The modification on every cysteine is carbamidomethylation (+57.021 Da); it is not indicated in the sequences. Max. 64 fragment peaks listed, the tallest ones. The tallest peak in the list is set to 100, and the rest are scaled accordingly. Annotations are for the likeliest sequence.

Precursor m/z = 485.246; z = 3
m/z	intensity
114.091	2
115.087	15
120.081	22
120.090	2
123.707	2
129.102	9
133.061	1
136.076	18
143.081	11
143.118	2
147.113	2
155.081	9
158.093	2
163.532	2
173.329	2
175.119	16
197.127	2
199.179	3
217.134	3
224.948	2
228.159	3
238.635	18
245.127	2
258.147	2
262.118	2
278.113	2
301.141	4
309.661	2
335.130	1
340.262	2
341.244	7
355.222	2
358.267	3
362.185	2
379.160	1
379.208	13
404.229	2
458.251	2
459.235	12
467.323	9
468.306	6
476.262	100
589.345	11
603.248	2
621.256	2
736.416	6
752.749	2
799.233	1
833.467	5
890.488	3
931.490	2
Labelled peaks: 115.087 (a2), 120.081 (imm F), 136.076 (imm Y), 143.081 (b2), 155.081 (internal GP), 158.093 (y1-NH3), 175.119 (y1), 217.134 (internal PF-CO), 238.635 (y4++), 245.127 (internal PF), 278.113 (internal YN), 362.185 (y3-NH3), 379.160 (internal AGSY), 379.208 (y3), 458.251 (y4-H2O), 459.235 (y4-NH3), 476.262 (y4), 589.345 (y5), 603.248 (b7-H2O), 621.256 (b7), 736.416 (y6), 833.467 (y7), 890.488 (y8)
Possible identities:
1. AAGSYNGPFLPGFR (0.99)
Calculated mass: 1452.7150 Da
Intensity explained: 78%
Cleavages seen: 8 of 13
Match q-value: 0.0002
Order not fixed by the main ion series: G3-N6, G12-F13

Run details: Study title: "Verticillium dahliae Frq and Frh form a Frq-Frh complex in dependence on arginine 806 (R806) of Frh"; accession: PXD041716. Sample origin: Verticillium dahliae JR2. The sample: strain: JR2; material: mycelium; medium: simulated xylem medium; time: 2 days; extract: GFP pull-down eluate. The enzyme used for digestion was trypsin. The instrument was Q Exactive HF. Fragments with a clear isotope pattern were recalculated as singly charged ions.